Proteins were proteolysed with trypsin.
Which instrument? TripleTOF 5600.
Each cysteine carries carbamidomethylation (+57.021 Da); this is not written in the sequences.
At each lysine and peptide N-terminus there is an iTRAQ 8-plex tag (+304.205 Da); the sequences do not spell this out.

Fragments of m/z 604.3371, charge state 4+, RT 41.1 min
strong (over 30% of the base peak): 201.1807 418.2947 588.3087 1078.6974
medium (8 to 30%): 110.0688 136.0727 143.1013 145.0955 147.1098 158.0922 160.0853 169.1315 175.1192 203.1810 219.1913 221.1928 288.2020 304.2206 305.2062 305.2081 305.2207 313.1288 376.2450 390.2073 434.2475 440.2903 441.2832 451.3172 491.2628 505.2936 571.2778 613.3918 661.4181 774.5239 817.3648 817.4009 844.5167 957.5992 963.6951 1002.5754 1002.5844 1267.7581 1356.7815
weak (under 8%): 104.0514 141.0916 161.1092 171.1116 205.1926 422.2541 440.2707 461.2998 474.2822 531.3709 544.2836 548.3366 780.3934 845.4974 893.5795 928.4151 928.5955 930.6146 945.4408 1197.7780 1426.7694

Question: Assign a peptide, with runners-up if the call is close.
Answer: IIKDFMIQGGDPTGTGR, very high

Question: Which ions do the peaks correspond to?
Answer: 104.0514 = immonium M, 158.0922 = y1-NH3, 175.1192 = y1, 390.2073 = y4, 418.2947 = b1, 491.2628 = y5, 531.3709 = b2, 571.2778 = y6-NH3, 588.3087 = y6, 613.3918 = b5++, 661.4181 = int IKD, 817.3648 = y9, 928.4151 = y10-NH3, 945.4408 = y10, 963.6951 = b3, 1078.6974 = b4

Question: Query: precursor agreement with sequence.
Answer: m/z calculated: 604.3385. Resulting error: -2.3 ppm.

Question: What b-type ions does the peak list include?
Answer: b1, b2, b3, b4 and b5.